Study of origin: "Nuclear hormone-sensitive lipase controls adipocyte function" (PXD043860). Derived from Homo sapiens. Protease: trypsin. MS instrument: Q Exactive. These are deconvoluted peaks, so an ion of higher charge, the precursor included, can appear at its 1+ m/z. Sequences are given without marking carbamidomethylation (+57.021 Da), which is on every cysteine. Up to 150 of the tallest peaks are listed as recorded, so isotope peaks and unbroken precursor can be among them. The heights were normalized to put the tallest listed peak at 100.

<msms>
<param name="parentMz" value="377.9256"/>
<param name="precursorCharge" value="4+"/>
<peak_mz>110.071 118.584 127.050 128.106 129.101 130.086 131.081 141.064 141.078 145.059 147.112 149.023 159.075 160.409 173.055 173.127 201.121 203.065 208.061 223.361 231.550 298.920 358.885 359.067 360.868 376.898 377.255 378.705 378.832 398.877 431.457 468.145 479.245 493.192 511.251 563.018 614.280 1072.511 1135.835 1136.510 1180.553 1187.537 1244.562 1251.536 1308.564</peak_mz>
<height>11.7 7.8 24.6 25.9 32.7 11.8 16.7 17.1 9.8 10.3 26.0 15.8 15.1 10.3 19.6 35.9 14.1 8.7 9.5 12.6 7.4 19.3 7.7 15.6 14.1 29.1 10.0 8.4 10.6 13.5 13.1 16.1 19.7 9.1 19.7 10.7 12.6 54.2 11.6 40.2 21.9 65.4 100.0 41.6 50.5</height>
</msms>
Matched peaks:
* 147.11 = y1
* 1136.51 = y9
* 1251.54 = y10
* 1308.56 = y11
* 201.12 = b2
* 129.10 = y1-H2O
* 130.09 = y1-NH3
* 1072.51 = y9-CH4SO
* 1187.54 = y10-CH4SO
* 1244.56 = y11-CH4SO
* 173.13 = a2
* 110.07 = immonium H
Possible identities:
  VTGDDSM[+15.9949]RM[+15.9949]SHLK: highly likely
Molecular formula: C59H101N19O23S2 | Explained intensity: 51% | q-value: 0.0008 | Taxon: Homo sapiens | Neutral mass: 1507.673 Da | Stretches of unproven order: V1-T2, D5-L12